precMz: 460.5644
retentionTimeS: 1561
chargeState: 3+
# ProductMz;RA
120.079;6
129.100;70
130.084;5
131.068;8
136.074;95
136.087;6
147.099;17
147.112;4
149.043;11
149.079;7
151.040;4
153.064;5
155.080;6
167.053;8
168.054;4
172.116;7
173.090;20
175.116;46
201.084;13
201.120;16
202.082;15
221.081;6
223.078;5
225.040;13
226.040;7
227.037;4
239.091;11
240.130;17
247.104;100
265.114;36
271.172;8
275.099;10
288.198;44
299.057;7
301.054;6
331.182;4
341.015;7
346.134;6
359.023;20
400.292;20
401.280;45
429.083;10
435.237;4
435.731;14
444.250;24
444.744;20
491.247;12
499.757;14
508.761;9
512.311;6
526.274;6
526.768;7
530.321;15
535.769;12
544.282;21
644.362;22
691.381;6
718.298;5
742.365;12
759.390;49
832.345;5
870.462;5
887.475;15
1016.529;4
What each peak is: 136.074 is immonium Y, 759.390 is y6+, 175.116 is y1+, 401.280 is y3+, 288.198 is y2+, 265.114 is a2+, 644.362 is y5+, 544.282 is y9++, 173.090 is AE-CO internal, 887.475 is y7+, 530.321 is y4+, 435.731 is y7-NH3++, 499.757 is y8-H2O++, 201.084 is AE internal, 535.769 is y9-NH3++, 742.365 is y6-NH3+, 275.099 is b2-H2O+, 508.761 is y8++, 271.172 is y2-NH3+, 346.134 is b3-H2O+, 512.311 is y4-H2O+, 870.462 is y7-NH3+, 718.298 is b6-H2O+, 435.237 is y7-H2O++, 1016.529 is y8+
Top hit: EYAEKDNELIR 99%
PTMs: none
Elemental formula: C59H94N16O22
Calculated mass: 1378.6729 Da
Mass error: -1.1 ppm
Order taken from the database: E1-Y2

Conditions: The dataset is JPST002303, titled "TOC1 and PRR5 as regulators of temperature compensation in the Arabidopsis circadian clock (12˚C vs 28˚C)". The specimen is from Arabidopsis thaliana. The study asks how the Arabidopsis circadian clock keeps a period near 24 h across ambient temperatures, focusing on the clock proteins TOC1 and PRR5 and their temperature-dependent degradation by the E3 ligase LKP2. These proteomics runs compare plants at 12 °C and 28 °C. The proteins had been digested by trypsin. For these measurements the instrument was Orbitrap Exploris 480 and fragmentation was done by HCD.